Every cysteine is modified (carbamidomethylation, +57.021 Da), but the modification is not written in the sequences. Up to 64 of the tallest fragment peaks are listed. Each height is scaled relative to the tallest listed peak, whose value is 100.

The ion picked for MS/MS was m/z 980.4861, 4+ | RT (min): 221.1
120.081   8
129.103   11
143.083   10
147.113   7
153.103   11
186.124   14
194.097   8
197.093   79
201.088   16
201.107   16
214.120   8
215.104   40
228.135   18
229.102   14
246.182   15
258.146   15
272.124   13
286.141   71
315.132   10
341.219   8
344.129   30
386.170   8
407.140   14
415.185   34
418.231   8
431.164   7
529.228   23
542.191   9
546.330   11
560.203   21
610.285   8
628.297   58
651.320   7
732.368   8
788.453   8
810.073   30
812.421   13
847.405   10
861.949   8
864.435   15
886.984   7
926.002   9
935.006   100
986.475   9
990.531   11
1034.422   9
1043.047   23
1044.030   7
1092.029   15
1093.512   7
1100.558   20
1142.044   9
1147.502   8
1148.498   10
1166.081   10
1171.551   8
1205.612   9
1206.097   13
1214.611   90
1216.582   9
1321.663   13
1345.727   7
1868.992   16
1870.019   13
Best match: (ac)-TAAENVCYTLINVPMDSEPPSEISLKNDLEKGDVK
Confidence: good
Formula: C168H272N42O61S2; Calculated monoisotopic mass: 3917.8915 Da; Mass error: +6.1 ppm; Matched intensity: 80%; Measured neutral mass: 3917.915 Da; Order taken from the database: T1-A2, C7-V13, S17-E18, P19-I23, S24-D28, L29-E30, G32-D33
Interpreted peaks: {"y1-H2O": 129.103, "internal AA": 143.083, "y1": 147.113, "internal KG": 186.124, "b2-H2O": 197.093, "internal AE": 201.088, "y4-NH3 2+": 201.107, "internal NV": 214.120, "b2": 215.104, "internal IN": 228.135, "internal PM": 229.102, "y2": 246.182, "a3": 258.146, "internal AAE": 272.124, "b3": 286.141, "internal AEN": 315.132, "internal LIN": 341.219, "internal PMD": 344.129, "internal AAEN": 386.170, "b4": 415.185, "y4": 418.231, "internal PMDS": 431.164, "b5": 529.228, "y5": 546.330, "internal PMDSE": 560.203, "b6-H2O": 610.285, "b6": 628.297, "y7": 788.453, "y22 3+": 810.073, "y17-H2O 2+": 926.002, "y17 2+": 935.006, "y18-H2O 2+": 990.531, "b9-H2O": 1034.422, "y19 2+": 1043.047, "y20 2+": 1100.558, "b10-NH3": 1148.498, "y21 2+": 1166.081, "y22-NH3 2+": 1206.097, "y22 2+": 1214.611, "y12": 1345.727, "y17": 1868.992}

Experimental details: In terms of species, the sample is from Homo sapiens. Sample conditions: material: cell line; strain: IOSE397. Protein cleavage by trypsin. Fragmented by HCD.